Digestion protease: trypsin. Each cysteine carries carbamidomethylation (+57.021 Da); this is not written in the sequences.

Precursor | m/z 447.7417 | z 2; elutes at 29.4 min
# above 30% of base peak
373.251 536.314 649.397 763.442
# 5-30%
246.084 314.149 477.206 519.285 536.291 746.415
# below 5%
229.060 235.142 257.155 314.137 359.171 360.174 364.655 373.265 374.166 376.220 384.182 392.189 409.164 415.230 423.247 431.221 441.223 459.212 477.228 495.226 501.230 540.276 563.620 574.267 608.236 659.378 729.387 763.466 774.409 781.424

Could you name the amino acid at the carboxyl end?
Arginine (R)

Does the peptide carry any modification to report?
None to report.

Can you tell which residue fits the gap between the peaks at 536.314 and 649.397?
The gap amounts to 113.083; the matching residue is leucine or isoleucine (L/I) at residue mass 113.084.

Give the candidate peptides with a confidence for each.
  MNIYVVR	0.99

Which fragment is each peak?
229.060 = b2-NH3, 257.155 = y2-NH3, 359.171 = b3, 373.251 = y3, 376.220 = int(IYV), 519.285 = y4-NH3, 536.314 = y4, 649.397 = y5, 746.415 = y6-NH3, 763.442 = y6

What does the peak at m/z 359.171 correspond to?
Identity of m/z 359.171: b3 - the first 3 residues (MNI), charge 1+.

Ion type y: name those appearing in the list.
y3, y4, y5 and y6.

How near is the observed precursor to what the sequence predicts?
Since the calculated m/z is 447.7469, the error works out to -11.7 ppm.